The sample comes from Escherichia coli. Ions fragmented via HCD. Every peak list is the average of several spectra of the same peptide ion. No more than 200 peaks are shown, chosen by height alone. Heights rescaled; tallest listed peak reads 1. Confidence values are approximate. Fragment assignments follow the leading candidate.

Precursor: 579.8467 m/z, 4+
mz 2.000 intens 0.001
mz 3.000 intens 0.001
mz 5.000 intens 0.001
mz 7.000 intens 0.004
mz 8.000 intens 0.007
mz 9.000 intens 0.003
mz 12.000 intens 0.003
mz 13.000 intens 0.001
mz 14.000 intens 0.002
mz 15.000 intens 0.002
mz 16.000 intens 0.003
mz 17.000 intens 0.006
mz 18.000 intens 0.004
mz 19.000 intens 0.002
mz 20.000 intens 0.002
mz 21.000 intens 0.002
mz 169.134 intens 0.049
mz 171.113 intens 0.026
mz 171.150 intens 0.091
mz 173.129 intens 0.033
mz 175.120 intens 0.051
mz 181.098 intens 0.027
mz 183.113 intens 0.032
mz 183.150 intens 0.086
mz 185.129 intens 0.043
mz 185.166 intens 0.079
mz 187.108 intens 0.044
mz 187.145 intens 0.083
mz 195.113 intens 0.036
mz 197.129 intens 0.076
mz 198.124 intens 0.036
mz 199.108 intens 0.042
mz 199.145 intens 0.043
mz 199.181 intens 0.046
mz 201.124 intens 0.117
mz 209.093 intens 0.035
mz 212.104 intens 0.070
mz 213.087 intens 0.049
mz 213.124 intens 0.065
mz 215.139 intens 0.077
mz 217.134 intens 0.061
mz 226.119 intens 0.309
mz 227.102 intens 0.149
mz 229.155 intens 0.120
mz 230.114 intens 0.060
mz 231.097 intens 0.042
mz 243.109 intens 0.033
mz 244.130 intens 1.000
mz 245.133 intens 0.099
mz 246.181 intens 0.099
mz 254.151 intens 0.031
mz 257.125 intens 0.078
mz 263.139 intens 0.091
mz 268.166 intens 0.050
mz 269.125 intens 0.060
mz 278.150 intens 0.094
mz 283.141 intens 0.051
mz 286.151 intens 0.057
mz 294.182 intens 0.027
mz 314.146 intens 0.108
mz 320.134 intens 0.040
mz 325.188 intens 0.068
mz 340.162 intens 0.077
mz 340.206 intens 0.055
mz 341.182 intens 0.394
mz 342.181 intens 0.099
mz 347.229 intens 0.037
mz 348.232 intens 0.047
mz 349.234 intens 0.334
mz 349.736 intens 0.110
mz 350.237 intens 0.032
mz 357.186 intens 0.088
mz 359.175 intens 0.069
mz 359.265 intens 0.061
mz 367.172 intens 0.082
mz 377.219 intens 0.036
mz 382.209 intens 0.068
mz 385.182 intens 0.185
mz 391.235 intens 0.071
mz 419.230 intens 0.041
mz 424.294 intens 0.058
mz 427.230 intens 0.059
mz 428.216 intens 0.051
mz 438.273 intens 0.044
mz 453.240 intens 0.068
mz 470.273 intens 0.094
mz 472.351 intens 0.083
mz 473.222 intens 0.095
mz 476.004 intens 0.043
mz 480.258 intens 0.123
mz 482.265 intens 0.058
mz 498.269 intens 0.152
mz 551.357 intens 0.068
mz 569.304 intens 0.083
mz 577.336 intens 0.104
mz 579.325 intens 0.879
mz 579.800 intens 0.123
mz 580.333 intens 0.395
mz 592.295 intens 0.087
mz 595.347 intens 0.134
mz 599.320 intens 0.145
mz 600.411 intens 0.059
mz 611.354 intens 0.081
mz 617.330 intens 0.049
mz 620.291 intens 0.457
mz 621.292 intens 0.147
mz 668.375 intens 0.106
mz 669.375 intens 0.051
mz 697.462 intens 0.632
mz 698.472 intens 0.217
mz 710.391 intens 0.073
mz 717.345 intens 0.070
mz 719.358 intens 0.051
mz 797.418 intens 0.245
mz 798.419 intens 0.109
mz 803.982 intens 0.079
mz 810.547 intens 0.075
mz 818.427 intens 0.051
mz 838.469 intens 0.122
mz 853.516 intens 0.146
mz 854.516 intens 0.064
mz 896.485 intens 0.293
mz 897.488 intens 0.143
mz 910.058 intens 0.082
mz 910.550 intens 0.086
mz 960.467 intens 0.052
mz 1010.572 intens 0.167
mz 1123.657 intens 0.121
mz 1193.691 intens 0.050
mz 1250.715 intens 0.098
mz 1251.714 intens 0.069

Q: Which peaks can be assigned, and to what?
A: 229.155: y2-NH3, 243.109: GGAG internal, 246.181: y2, 257.125: b4, 286.151: a5, 314.146: b5, 349.234: y6++, 349.736: y6++ M+1, 350.237: y6++ M+2, 357.186: a6, 359.265: y3, 367.172: b6-H2O, 385.182: b6, 470.273: a7, 472.351: y4, 480.258: b7-H2O, 498.269: b7, 551.357: PQLIV internal, 600.411: y5, 611.354: b8, 697.462: y6, 698.472: y6 M+1, 803.982: y14++, 810.547: y7, 853.516: y15++, 910.058: y16++, 910.550: y16++ M+1

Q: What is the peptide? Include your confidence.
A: AGGAGALLVSRPLDIDLPQLIVK 0.99

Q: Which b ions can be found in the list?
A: b4, b5, b6, b7 and b8.

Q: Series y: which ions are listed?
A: y2, y3, y4, y5, y6, y7, y14, y15 and y16.